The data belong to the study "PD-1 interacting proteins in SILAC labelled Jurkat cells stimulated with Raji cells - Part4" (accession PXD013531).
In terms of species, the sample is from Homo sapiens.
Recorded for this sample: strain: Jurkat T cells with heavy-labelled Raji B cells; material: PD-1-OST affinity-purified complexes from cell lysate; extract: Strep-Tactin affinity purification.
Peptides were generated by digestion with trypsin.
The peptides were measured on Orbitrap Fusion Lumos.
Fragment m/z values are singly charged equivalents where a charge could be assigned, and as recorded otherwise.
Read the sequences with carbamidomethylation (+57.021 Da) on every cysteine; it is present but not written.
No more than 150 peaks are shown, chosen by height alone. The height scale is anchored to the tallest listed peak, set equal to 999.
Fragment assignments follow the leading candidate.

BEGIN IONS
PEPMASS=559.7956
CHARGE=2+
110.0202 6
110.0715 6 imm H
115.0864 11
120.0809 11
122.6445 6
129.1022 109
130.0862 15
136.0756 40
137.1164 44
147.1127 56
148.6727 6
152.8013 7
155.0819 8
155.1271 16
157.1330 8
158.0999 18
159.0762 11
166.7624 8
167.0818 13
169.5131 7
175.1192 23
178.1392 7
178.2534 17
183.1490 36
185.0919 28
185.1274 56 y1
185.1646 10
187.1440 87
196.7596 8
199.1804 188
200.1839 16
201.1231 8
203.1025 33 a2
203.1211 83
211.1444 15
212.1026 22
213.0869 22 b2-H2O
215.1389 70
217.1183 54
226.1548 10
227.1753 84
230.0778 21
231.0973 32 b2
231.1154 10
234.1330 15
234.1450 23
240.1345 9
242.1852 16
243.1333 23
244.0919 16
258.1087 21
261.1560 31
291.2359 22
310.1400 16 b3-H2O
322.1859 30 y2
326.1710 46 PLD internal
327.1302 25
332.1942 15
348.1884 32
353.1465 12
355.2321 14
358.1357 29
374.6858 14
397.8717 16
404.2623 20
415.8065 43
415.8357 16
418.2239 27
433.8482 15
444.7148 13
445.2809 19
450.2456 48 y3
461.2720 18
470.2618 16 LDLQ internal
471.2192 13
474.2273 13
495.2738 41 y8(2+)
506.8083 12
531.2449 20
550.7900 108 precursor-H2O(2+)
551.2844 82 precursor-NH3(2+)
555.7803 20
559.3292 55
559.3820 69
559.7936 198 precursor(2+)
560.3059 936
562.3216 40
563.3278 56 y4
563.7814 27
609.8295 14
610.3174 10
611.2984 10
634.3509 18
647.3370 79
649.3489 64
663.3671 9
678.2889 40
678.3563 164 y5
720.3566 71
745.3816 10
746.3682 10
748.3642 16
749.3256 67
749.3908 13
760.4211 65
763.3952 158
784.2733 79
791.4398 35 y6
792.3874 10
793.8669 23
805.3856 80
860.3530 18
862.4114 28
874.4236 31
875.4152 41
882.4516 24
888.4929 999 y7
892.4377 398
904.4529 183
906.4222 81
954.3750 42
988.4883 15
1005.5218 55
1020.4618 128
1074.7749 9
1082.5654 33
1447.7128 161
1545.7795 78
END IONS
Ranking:
  ETPLDLQHR[+10.0083], 99%
PTMs: a heavy SILAC label on R9 | Chemical formula: C41[13C]6H77N11[15N]4O16 | Monoisotopic mass: 1117.5755 Da | Backbone bonds with an ion: 8 of 8 | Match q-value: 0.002